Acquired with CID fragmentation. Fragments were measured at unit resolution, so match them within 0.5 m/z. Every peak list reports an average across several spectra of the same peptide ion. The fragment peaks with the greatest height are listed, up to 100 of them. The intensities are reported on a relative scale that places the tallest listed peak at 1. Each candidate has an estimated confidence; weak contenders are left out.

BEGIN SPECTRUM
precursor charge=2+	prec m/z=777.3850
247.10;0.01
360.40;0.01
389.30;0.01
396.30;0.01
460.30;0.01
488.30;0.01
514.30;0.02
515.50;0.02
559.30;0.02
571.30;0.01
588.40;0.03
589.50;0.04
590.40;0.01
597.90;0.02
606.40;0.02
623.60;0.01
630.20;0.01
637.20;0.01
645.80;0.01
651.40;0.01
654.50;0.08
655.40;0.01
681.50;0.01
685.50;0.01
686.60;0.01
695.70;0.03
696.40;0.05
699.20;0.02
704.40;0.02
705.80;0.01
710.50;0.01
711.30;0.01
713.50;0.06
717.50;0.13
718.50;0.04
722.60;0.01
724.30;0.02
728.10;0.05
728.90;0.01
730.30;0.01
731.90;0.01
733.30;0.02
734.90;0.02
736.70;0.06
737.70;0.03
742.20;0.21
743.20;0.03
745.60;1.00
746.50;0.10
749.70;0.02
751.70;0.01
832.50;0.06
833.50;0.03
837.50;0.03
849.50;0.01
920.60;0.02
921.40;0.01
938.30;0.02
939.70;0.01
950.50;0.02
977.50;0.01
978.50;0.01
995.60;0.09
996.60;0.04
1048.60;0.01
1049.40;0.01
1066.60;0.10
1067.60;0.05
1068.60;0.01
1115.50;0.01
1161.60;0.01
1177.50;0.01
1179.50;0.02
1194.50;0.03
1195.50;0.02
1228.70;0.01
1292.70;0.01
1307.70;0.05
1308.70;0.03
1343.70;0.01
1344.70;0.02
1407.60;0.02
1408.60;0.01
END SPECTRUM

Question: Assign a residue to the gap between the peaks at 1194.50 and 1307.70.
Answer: Peak-to-peak difference 113.20; matches leucine or isoleucine (L/I), residue mass 113.08.

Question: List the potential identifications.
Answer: VM[Oxidation]LQAYDEGRLDK [firm, 99%]

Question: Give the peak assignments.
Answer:
m/z 514.30: y4-NH3
m/z 559.30: b5
m/z 588.40: y5
m/z 654.50: y11^2+
m/z 717.50: y6
m/z 718.50: y6 isotope
m/z 728.10: y12^2+
m/z 832.50: y7
m/z 833.50: y7 isotope
m/z 837.50: b7
m/z 995.60: y8
m/z 996.60: y8 isotope
m/z 1066.60: y9
m/z 1067.60: y9 isotope
m/z 1194.50: y10
m/z 1195.50: y10 isotope
m/z 1307.70: y11
m/z 1308.70: y11 isotope

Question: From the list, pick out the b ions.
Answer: b5 and b7.